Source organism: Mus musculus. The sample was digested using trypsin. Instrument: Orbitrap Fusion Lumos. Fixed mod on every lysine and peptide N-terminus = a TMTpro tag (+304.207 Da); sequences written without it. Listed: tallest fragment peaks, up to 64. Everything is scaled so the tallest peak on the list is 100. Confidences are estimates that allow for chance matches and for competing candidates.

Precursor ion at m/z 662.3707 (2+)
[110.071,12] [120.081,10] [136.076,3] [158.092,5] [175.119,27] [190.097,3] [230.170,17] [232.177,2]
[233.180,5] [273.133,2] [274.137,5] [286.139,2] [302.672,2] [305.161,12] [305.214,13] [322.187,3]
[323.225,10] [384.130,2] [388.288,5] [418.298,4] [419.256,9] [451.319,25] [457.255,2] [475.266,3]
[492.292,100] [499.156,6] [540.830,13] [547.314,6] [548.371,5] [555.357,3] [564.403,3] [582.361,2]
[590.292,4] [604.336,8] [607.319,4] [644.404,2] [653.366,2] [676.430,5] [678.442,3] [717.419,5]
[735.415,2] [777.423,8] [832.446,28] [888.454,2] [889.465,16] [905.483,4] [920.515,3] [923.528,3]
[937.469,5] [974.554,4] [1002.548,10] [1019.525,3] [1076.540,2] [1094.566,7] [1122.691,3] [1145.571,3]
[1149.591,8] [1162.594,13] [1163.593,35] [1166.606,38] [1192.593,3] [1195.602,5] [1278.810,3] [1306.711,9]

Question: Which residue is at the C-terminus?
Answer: R, arginine.

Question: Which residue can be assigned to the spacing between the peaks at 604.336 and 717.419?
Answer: The separation is 113.083, consistent with leucine or isoleucine (L/I) at residue mass 113.084.

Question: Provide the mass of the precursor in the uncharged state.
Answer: With 1.00728 as the proton mass, (m/z − 1.00728) × 2 = 1322.727 Da.

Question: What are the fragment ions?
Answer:
175.119  y1+
322.187  y2+
492.292  y4+
607.319  y5+
777.423  y7+
905.483  y8+
419.256  b1+
547.314  b2+
604.336  b3+
717.419  b4+
832.446  b5+
889.465  b6+
1002.548  b7+
158.092  y1-NH3+
305.161  y2-NH3+
475.266  y4-NH3+
590.292  y5-NH3+
888.454  y8-NH3+
974.554  a7+
653.366  p-H2O++
286.139  internal GLD
120.081  F immonium
305.214  tag ion

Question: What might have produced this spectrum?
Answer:
  NQGLDGLFR, probability 99%